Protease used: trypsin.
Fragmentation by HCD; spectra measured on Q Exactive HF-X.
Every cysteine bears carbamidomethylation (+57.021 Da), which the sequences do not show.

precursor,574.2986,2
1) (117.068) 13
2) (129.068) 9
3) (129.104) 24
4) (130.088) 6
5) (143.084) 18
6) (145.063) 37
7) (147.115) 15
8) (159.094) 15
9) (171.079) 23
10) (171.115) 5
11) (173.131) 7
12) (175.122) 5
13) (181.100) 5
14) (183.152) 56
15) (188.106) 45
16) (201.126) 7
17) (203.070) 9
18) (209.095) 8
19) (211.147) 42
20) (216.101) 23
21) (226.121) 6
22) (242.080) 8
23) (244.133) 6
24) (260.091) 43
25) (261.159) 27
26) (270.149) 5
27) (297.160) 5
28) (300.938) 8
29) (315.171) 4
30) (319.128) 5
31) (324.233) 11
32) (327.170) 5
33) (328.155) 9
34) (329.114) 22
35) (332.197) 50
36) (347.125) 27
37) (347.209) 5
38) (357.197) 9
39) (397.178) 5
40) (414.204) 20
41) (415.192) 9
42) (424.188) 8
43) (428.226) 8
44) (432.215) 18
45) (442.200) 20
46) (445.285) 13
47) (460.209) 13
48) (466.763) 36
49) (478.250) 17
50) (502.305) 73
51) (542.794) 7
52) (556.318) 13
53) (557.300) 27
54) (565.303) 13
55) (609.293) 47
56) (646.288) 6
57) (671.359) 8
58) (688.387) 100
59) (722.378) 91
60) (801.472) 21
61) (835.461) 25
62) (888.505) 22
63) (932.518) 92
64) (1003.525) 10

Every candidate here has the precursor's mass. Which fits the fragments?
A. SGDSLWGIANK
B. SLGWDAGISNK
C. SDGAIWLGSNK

SGDSLWGIANK, listed as A. Looking at matched b and y ions, we get 14 for A, 3 for B and 5 for C.

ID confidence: 99%
Annotation: 117.068 -> a2, 129.104 -> y1-H2O, 130.088 -> y1-NH3, 145.063 -> b2, 147.115 -> y1, 159.094 -> imm W, 171.115 -> internal GI, 173.131 -> internal SL-CO, 201.126 -> internal SL, 203.070 -> internal DS, 242.080 -> b3-H2O, 244.133 -> y2-NH3, 260.091 -> b3, 261.159 -> y2, 315.171 -> y3-NH3, 319.128 -> a4, 329.114 -> b4-H2O, 332.197 -> y3, 347.125 -> b4, 357.197 -> internal LWG, 432.215 -> a5, 442.200 -> b5-H2O, 445.285 -> y4, 460.209 -> b5, 502.305 -> y5, 646.288 -> b6, 671.359 -> y6-NH3, 688.387 -> y6, 801.472 -> y7, 888.505 -> y8, 1003.525 -> y9